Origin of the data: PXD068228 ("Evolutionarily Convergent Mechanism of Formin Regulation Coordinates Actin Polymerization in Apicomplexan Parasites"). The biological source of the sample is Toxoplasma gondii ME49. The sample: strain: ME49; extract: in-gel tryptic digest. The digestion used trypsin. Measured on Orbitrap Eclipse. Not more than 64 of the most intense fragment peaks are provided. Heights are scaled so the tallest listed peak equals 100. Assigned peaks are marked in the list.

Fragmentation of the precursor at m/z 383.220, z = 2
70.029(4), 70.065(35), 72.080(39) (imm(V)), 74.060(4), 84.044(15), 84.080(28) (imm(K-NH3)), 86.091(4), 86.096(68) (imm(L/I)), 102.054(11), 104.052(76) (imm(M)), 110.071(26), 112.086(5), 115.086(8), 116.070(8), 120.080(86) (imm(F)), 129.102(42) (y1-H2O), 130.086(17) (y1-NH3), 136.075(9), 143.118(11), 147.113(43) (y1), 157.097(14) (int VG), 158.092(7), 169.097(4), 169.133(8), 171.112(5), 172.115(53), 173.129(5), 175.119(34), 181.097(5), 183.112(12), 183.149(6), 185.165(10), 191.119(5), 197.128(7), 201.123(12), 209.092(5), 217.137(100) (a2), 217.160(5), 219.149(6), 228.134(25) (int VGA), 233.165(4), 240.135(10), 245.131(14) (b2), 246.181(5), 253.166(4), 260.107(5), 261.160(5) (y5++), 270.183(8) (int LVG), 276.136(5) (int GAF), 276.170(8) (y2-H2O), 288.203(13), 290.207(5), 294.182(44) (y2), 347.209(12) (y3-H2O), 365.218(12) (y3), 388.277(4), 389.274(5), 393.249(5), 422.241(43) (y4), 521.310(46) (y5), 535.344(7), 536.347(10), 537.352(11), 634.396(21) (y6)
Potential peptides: {"MLVGAFK": "99%"}
Chemical formula: C36H60N8O8S
Calculated monoisotopic mass: 764.4255 Da
Bond coverage: 6 of 6